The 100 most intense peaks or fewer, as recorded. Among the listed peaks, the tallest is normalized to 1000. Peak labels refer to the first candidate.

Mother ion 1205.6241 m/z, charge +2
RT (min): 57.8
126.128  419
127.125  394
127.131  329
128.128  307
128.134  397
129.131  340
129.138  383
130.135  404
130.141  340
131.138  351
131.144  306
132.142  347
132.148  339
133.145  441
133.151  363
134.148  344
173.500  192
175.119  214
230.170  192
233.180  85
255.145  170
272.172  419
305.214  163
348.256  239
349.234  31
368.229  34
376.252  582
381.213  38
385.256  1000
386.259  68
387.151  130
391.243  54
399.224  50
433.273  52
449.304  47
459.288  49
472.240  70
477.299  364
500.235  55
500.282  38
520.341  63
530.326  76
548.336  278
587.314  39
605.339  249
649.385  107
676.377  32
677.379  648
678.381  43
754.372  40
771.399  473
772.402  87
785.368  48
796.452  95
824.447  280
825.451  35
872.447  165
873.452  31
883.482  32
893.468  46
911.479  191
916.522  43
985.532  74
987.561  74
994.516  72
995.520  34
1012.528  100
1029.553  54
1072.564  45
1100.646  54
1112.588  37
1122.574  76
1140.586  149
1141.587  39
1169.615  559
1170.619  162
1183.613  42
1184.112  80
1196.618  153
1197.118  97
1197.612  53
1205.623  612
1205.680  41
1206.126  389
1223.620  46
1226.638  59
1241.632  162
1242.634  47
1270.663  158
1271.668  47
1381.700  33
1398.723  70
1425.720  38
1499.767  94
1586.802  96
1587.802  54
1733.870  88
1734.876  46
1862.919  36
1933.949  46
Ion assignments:
175.119 y(1)
272.172 y(2)
385.256 y(3)
500.282 y(4)
587.314 y(5)
771.399 y(7)
872.447 y(8)
985.532 y(9)
1072.564 y(10)
1169.615 y(11)
1270.663 y(12)
1398.723 y(13)
1499.767 y(14)
1586.802 y(15)
1733.870 y(16)
1862.919 y(17)
1933.949 y(18)
376.252 b(1)
477.299 b(2)
548.336 b(3)
677.379 b(4)
824.447 b(5)
911.479 b(6)
1012.528 b(7)
1140.586 b(8)
1241.632 b(9)
1425.720 b(11)
255.145 y(2)-NH3
368.229 y(3)-NH3
754.372 y(7)-NH3
1381.700 y(13)-NH3
459.288 b(2)-H2O
530.326 b(3)-H2O
893.468 b(6)-H2O
994.516 b(7)-H2O
1122.574 b(8)-H2O
1223.620 b(9)-H2O
348.256 a(1)
449.304 a(2)
520.341 a(3)
649.385 a(4)
796.452 a(5)
883.482 a(6)
1112.588 a(8)
1196.618 precursor-H2O 2+
1205.623 precursor 2+
387.151 int(PSSD)
399.224 int(TPSL)
500.235 int(PSSDI)
305.214 whole tag
126.128 reporter ion
127.125 reporter ion
127.131 reporter ion
128.128 reporter ion
128.134 reporter ion
129.131 reporter ion
129.138 reporter ion
130.135 reporter ion
130.141 reporter ion
131.138 reporter ion
131.144 reporter ion
132.142 reporter ion
132.148 reporter ion
133.145 reporter ion
133.151 reporter ion
134.148 reporter ion
386.259 y(3) isotope
678.381 b(4) isotope
772.402 y(7) isotope
825.451 b(5) isotope
873.452 y(8) isotope
995.520 b(7)-H2O isotope
1141.587 b(8) isotope
1170.619 y(11) isotope
1197.118 precursor-H2O 2+ isotope
1197.612 precursor-H2O 2+ 2nd isotope
1206.126 precursor 2+ isotope
1242.634 b(9) isotope
1271.668 y(12) isotope
1587.802 y(15) isotope
1734.876 y(16) isotope
Candidate: [+304.2071]-ATAEFSTQTPSLTPSSDIPR (confidence 99%)
Modified residues: a TMTpro tag on the N-terminus
Molecular formula: C98[13C]7H169N25[15N]2O37
Protein: Protein bassoon (Bsn, O88778)
Protein positions: 1493-1512
Taxon: Rattus norvegicus

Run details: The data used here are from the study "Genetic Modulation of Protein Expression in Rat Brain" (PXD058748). Taxonomy: Rattus norvegicus. The sample: material: whole brain. Protease: trypsin. Precursors were fragmented using HCD; instrument: Orbitrap Fusion.